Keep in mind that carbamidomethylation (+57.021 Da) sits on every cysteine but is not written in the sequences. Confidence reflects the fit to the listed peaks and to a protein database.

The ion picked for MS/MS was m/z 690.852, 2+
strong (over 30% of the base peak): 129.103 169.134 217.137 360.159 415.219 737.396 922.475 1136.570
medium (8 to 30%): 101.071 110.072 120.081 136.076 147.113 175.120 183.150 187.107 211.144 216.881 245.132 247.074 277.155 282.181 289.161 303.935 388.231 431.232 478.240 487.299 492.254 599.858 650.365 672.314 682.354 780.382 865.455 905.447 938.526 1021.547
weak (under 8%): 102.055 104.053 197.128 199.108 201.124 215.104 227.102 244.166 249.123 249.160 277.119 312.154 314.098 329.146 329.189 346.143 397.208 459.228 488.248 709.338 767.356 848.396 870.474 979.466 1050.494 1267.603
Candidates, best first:
- IMDVGQSYVVNR - firm, 99%
Formula: C59H97N17O19S
Theoretical neutral mass: 1379.6867 Da
Share of listed intensity explained: 57%
Bond coverage: 11 of 11
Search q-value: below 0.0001
Protein: 6-phosphofructo-2-kinase/fructose-2,6-bisphosphatase 4 (Pfkfb4, Q6DTY7)
Position in protein: 218-229
Protein's organism: Mus musculus
Measured neutral mass: 1379.689 Da
Annotated peaks:
101.071 → immonium Q
104.053 → immonium M
136.076 → immonium Y
175.120 → y1
187.107 → int. DV-CO
215.104 → int. DV
217.137 → a2
245.132 → b2
247.074 → int. MD
289.161 → y2
346.143 → int. MDV
360.159 → b3
388.231 → y3
431.232 → a4
459.228 → b4
487.299 → y4
650.365 → y5
737.396 → y6
865.455 → y7
905.447 → y8-NH3
922.475 → y8
1021.547 → y9
1136.570 → y10
1267.603 → y11

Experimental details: Taxon: Mus musculus. Proteins were cut into peptides with trypsin. Mass spectrometer: Q Exactive HF-X. Fragmentation method: HCD.